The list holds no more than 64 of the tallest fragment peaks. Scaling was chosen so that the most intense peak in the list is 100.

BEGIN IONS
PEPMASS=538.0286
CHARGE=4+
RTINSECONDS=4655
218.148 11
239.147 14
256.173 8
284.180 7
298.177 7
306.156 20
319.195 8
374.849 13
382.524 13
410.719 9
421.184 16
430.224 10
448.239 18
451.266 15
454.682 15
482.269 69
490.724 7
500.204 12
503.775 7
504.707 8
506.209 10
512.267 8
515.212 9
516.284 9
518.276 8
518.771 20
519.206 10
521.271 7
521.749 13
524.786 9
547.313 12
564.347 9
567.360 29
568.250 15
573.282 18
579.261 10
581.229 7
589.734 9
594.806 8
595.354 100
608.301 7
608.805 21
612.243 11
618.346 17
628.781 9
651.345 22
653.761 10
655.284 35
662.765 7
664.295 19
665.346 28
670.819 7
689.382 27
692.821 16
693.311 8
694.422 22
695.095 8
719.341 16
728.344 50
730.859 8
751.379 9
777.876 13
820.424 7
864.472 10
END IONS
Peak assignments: y2 +AK at 218.148; y3 +T at 319.195; y4 +E at 448.239; y5 +V at 547.313; y6 +A at 618.346; y7 +A at 689.382; y8 +M at 820.424; y8++ at 410.719; y11++ +D[Cation:Ca]AL at 579.261; y13++ +NL at 692.821; y14++ +A at 728.344; y15++ +V at 777.876; b2 +VR at 256.173; b4 +PE at 482.269; b5 +L at 595.354; b5++ at 298.177; b6 +V at 694.422; b10++ at 573.282; b11++ +A at 608.805; b12++ +L at 665.346; b13++ +M at 730.859; y4-H2O at 430.224; y14-H2O++ at 719.341; b2-NH3 at 239.147; a5 at 567.360
Proposed sequence: VRPELVANLDALMAAVETAK + a calcium ion in place of two protons (+37.947 Da) (site open)
Assignment confidence: 0.90
Protein's organism: Pseudomonas phage | Observed mass: 2148.085 Da

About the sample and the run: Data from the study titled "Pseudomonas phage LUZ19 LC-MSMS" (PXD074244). Sample source (organism): Pseudomonas phage LUZ19. Proteolysis: trypsin. Data acquired on impact II.